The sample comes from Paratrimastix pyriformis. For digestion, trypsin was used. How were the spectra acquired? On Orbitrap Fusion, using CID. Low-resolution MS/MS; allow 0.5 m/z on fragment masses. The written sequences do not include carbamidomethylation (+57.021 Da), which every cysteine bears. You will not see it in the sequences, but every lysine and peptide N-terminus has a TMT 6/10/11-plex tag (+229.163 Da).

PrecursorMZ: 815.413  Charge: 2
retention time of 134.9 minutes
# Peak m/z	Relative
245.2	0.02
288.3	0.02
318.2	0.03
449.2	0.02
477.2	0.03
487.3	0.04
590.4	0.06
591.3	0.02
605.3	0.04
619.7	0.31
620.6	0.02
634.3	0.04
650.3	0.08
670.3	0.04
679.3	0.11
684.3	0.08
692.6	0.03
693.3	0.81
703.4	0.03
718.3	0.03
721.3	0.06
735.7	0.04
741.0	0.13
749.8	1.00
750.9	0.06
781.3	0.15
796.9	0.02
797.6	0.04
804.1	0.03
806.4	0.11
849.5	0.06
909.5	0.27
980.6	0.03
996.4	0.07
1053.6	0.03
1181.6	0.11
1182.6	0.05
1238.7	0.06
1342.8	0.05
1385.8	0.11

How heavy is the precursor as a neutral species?
1628.811 Da = 2 × (m/z − 1.00728).

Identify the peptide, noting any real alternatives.
1. EQYMQSGQGFIL (0.99)

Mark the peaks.
y2 = 245.2, y4 = 449.2, b2 = 487.3, y6 = 634.3, b3 = 650.3, y7-H2O = 703.4, y7 = 721.3, b4 = 781.3, precursor-H2O^2+ = 806.4, y8 = 849.5, b5 = 909.5, y9 = 980.6, b6 = 996.4, b7 = 1053.6, b8 = 1181.6, b8 isotope = 1182.6, b9 = 1238.7, b10 = 1385.8

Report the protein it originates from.
Ras-related protein Rap-1 (PAPYR_7758, A0ABQ8UHZ1), residues 68 to 79.

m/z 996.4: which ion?
The peak at m/z 996.4 is assigned to b6, which represents the first 6 residues (EQYMQS), charge 1+.